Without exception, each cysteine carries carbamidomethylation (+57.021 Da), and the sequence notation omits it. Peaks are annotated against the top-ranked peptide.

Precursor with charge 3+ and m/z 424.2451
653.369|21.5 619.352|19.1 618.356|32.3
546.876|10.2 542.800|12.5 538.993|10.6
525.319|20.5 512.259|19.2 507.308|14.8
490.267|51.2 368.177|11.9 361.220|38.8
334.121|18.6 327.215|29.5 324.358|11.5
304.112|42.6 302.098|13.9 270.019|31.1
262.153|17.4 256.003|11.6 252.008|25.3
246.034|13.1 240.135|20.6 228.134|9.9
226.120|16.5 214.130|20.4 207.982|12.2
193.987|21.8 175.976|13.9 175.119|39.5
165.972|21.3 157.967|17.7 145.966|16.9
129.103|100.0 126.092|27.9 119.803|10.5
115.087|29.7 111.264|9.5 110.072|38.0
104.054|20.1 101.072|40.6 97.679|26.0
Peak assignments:
175.119,y(1) +R
262.153,y(2) +S
361.220,y(3) +V
490.267,y(4) +E
618.356,y(5) +K
214.130,b(2) +GR
327.215,b(3) +L
525.319,b(5) +PT
653.369,b(6) +Q
507.308,b(5)-H2O
101.072,imm(Q)
Matches: {"GRLPTQKEVSR": "99%"}
PTMs: none
Formula: C53H95N19O17
Calculated monoisotopic mass: 1269.7153 Da
Matched intensity: 33%
Bond coverage: 8 of 10
Taxon: Leishmania tarentolae
Measured neutral mass: 1269.713 Da

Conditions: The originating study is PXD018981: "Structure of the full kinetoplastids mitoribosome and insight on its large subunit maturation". Species listed for the study: Leishmania tarentolae and Trypanosoma cruzi cruzi. Proteins were proteolysed with trypsin. Fragmentation by HCD; spectra measured on Q Exactive.